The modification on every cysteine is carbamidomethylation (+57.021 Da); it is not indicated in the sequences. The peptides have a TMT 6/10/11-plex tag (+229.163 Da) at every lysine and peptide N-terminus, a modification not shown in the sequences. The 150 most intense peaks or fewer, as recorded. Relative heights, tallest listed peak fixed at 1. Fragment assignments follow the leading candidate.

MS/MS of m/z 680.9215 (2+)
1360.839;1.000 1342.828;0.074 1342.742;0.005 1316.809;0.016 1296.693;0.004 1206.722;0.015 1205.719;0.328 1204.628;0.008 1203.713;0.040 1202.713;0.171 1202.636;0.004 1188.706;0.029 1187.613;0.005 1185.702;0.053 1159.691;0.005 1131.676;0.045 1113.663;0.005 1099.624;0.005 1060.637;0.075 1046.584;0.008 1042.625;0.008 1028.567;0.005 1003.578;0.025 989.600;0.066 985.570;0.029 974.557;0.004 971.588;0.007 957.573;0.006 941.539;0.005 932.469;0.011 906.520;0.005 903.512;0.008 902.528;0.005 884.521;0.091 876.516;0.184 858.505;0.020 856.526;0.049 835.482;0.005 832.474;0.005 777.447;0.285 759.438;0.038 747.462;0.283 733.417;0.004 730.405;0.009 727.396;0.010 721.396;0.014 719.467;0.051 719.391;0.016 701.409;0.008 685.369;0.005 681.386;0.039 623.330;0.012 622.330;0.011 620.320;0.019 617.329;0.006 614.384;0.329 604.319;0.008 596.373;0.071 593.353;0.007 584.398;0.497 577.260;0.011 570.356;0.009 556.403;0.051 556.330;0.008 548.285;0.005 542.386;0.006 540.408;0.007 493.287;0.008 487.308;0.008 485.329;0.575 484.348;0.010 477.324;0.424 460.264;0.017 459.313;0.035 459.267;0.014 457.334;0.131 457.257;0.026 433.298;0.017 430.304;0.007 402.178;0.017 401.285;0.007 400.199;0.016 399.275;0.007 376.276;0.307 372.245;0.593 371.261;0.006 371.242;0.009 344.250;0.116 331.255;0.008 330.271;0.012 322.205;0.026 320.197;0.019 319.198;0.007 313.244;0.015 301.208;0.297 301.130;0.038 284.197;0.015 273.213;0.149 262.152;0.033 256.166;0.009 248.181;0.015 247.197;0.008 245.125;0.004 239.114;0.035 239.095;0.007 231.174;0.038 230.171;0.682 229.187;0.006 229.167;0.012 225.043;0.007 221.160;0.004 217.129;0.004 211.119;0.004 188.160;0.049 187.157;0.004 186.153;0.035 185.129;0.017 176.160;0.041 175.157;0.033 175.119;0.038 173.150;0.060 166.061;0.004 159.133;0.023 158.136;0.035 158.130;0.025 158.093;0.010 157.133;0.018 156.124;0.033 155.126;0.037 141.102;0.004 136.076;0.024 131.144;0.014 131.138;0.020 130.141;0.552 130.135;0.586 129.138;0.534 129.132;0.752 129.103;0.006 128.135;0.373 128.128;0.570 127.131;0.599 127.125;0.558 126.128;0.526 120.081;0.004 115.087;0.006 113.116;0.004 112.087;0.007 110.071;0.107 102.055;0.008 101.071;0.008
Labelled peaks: 376.276 -> y1, 477.324 -> y2, 614.384 -> y3, 777.447 -> y4, 876.516 -> y5, 989.600 -> y6, 1060.637 -> y7, 301.208 -> b1, 372.245 -> b2, 485.329 -> b3, 584.398 -> b4, 747.462 -> b5, 884.521 -> b6, 985.570 -> b7, 493.287 -> b7²⁺, 459.313 -> y2-H2O, 596.373 -> y3-H2O, 759.438 -> y4-H2O, 858.505 -> y5-H2O, 971.588 -> y6-H2O, 1042.625 -> y7-H2O, 273.213 -> a1, 344.250 -> a2, 457.334 -> a3, 556.403 -> a4, 719.467 -> a5, 856.526 -> a6, 957.573 -> a7, 1360.839 -> p, 157.133 -> AI-CO internal, 185.129 -> AI internal, 211.119 -> HT-CO internal, 239.114 -> HT internal, 284.197 -> AIV internal, 301.130 -> YH internal, 400.199 -> VYH internal, 402.178 -> YHT internal, 110.071 -> H immonium, 136.076 -> Y immonium, 230.171 -> intact tag, 126.128 -> reporter, 127.125 -> reporter, 127.131 -> reporter, 128.128 -> reporter, 128.135 -> reporter, 129.132 -> reporter, 129.138 -> reporter, 130.135 -> reporter, 130.141 -> reporter, 131.138 -> reporter, 131.144 -> reporter, 231.174 -> intact tag M+1
Assignment: AAIVYHTK, probability 99%
Chemical formula: C58[13C]8H107N13[15N]2O15 | Theoretical neutral mass: 1359.8280 Da | Mass error: +0.3 ppm | Explained intensity: 86% | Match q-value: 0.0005 | Protein's organism: Homo sapiens

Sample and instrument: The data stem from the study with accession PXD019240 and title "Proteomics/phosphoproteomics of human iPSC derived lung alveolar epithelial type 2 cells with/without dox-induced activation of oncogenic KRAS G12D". Sample organism: Homo sapiens. Sample conditions: strain: iPSC line with NKX2-1 GFP and SFTPC tdTomato reporters; material: iPSC-derived alveolar epithelial type 2 cells; genotype: doxycycline-inducible KRAS G12D in AAVS1; extract: whole proteome; tmt mix: doxycycline vs vehicle. The enzyme used for digestion was trypsin. Which instrument? Q Exactive HF-X. Multiply charged fragments may be listed at their singly charged m/z, since the data were charge-deconvoluted.